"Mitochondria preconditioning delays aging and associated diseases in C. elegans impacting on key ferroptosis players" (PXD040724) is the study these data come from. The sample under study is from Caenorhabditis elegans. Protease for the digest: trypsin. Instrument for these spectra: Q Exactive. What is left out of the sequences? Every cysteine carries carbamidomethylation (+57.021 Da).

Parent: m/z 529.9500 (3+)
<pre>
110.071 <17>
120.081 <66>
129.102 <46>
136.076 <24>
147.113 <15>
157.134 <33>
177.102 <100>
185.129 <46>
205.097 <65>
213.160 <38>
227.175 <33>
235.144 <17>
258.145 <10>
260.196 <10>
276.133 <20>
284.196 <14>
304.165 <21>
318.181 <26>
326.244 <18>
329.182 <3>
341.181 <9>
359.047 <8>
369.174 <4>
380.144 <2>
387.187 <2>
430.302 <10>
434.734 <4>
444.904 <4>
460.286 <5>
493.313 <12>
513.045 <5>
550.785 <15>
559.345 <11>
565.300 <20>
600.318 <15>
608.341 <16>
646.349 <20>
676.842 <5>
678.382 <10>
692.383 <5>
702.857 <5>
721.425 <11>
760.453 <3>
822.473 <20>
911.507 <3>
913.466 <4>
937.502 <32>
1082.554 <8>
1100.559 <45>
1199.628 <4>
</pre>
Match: GFALVYDTIDFAKK
Assignment confidence: very strong, 99%
Mods: none | Error: -3.9 ppm | Intensity explained: 69% | Cleavages seen: 10 of 13 | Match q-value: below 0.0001 | Order taken from the database: G1-F2, F11-K13
Assignments:
ion	m/z
a2	177.102
imm. F	120.081
b2	205.097
y1-H2O	129.102
int AL	185.129
y9	1100.559
int LV	213.160
int AL-CO	157.134
y8	937.502
imm. Y	136.076
b3	276.133
y7	822.473
y5	608.341
y9++	550.785
y10++	600.318
y1	147.113
int ALV	284.196
y4	493.313
y6	721.425
y9-H2O	1082.554
y12++	692.383
y10	1199.628
int YDT	380.144